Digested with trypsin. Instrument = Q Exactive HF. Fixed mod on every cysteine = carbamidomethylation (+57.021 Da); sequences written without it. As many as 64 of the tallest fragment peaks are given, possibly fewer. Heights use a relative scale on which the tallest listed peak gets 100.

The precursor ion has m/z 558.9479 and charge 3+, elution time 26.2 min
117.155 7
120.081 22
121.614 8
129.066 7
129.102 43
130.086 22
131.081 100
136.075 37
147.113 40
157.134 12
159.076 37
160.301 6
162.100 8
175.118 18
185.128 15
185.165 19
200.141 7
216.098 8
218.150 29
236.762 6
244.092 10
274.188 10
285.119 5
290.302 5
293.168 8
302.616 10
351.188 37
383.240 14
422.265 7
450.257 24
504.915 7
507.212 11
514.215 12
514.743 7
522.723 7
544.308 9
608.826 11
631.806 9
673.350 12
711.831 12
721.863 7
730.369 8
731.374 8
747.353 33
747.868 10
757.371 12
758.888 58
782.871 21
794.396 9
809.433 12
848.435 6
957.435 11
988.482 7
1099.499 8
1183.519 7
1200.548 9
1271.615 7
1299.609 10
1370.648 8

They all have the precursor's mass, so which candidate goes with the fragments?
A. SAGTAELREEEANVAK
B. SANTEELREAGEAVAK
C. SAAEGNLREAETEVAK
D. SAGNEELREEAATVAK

Option D.

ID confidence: confident
What each peak is:
129.102,y1-H2O
130.086,y1-NH3
131.081,a2
147.113,y1
159.076,b2
200.141,y2-H2O
216.098,b3
218.150,y2
544.308,y10++
608.826,y11++
673.350,y12++
721.863,y13-NH3++
730.369,y13++
758.888,y14++
794.396,y15++